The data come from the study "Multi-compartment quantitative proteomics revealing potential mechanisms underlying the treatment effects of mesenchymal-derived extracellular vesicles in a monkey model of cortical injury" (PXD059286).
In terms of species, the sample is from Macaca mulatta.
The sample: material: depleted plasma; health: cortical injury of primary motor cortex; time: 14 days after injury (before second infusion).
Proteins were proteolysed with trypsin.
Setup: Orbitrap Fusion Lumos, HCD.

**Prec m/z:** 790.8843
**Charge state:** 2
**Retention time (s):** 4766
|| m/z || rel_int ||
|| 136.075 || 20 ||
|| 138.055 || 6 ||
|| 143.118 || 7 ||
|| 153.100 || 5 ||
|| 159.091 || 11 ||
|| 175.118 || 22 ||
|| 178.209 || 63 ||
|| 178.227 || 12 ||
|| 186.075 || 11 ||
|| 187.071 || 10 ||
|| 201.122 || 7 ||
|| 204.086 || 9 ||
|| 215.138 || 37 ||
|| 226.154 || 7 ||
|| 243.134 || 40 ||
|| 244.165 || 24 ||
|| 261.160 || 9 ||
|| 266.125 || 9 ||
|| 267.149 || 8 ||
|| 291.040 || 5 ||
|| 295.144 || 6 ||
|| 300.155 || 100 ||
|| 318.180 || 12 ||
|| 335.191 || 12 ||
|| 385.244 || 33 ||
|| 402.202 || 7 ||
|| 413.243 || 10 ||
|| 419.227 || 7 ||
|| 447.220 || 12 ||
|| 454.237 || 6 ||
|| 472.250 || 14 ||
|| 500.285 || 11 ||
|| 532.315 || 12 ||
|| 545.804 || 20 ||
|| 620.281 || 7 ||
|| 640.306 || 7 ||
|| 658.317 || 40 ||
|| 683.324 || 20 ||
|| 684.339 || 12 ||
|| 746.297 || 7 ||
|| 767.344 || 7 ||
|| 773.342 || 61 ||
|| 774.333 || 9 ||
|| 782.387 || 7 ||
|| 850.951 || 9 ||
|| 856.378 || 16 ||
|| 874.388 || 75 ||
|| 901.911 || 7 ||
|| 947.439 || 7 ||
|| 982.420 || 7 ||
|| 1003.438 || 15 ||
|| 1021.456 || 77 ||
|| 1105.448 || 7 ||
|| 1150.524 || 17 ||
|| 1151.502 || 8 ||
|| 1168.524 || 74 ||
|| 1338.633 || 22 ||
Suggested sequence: LEGLFFTN(deam)GEHTSK
Confidence in the match: confident
PTMs: deamidation on N8; Error: +1.4 ppm; Share of listed intensity explained: 65%; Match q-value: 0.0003; Precursor neutral mass: 1579.754 Da
Marked peaks:
m/z 335.19: y3
m/z 472.25: y4
m/z 658.32: y6
m/z 773.34: y7
m/z 874.39: y8
m/z 1021.46: y9
m/z 1168.52: y10
m/z 1338.63: y12
m/z 243.13: b2
m/z 300.16: b3
m/z 413.24: b4
m/z 454.24: y4-H2O
m/z 640.31: y6-H2O
m/z 856.38: y8-H2O
m/z 1003.44: y9-H2O
m/z 1150.52: y10-H2O
m/z 1151.50: y10-NH3
m/z 215.14: a2
m/z 385.24: a4
m/z 187.07: int. EG
m/z 261.16: int. LF
m/z 267.15: int. FF-CO
m/z 295.14: int. FF
m/z 318.18: int. GLF
m/z 447.22: int. EGLF